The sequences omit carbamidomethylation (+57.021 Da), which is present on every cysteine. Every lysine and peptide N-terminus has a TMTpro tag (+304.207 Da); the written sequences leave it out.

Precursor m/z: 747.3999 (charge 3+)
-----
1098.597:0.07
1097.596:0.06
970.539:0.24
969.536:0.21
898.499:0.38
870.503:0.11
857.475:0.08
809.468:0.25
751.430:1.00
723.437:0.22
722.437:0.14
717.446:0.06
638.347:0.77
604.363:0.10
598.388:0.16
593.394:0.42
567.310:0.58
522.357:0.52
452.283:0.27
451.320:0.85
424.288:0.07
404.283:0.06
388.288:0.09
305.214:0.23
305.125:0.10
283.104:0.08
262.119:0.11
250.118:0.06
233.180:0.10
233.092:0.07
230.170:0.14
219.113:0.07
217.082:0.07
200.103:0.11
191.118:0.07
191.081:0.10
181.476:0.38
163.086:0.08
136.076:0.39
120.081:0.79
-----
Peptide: FN(deam)ALFAQGNYSEAAK [99%]
Mods: deamidation on N2; Chemical formula: C90[13C]14H156N20[15N]4O30; Theoretical neutral mass: 2239.1770 Da; Share of listed intensity explained: 82%; Bonds covered: 12 of 14; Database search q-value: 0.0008; Measured neutral mass: 2239.178 Da; Order not shown by the fragments: G8-Y10
Fragment matches: 120.081 [F immonium] | 136.076 [Y immonium] | 191.118 [int. FA-CO] | 200.103 [int. AQ] | 217.082 [int. SE] | 219.113 [int. FA] | 305.214 [whole tag] | 424.288 [a1+] | 451.320 [y1+] | 452.283 [b1+] | 522.357 [y2+] | 567.310 [b2+] | 593.394 [y3+] | 638.347 [b3+] | 722.437 [y4+] | 723.437 [a4+] | 751.430 [b4+] | 809.468 [y5+] | 870.503 [a5+] | 898.499 [b5+] | 969.536 [b6+] | 970.539 [b6+ isotope] | 1097.596 [b7+] | 1098.597 [b7+ isotope]

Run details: Species listed for the study: Homo sapiens and Mus musculus. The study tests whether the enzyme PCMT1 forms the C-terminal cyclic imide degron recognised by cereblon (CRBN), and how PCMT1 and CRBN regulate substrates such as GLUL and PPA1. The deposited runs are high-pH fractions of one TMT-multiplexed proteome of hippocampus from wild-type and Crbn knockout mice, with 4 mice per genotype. Sample conditions: run type: fraction series; material: hippocampus; tmt channels: wild type and Crbn knockout mice (4 each); fraction: 14. Digestion of the proteins employed trypsin. Measured on Orbitrap Eclipse (HCD).